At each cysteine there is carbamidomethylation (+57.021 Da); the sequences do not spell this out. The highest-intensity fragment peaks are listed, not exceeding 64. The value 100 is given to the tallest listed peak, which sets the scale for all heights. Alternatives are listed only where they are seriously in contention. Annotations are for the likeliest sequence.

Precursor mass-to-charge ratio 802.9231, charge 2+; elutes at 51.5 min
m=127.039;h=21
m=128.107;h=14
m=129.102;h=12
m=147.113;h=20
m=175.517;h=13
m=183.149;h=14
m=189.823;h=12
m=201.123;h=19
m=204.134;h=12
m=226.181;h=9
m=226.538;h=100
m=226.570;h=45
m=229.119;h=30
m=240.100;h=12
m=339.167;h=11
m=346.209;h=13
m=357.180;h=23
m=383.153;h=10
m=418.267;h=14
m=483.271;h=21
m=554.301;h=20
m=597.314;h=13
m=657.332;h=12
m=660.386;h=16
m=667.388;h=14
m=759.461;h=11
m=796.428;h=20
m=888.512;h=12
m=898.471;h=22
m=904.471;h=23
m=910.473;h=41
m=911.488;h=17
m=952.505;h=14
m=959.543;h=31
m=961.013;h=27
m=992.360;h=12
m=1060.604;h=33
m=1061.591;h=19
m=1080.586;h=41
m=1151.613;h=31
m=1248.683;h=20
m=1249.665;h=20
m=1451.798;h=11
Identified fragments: 147.113 [y1]; 418.267 [y4]; 660.386 [y6]; 759.461 [y7]; 888.512 [y8]; 959.543 [y9]; 1060.604 [y10]; 1248.683 [y12]; 229.119 [b2]; 357.180 [b3]; 129.102 [y1-H2O]; 339.167 [b3-H2O]; 201.123 [a2]
Interpretation: VEQSTTAEVLETGIK
Probability correct: 99%
Competing matches: nothing close
Elemental formula: C68H117N17O27
Calculated mass: 1603.8305 Da
Bonds covered: 9 of 14
Neutral mass: 1603.832 Da
Peptide ends: one end was not made by the enzyme
Order taken from the database: V1-E2, S4-T5, L10-E11, T12-I14

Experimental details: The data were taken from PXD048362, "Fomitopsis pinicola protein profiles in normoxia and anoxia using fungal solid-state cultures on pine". Sample source (organism): Fomitopsis pinicola. Peptides were produced with trypsin as the protease. Instrument | Orbitrap Exploris 480.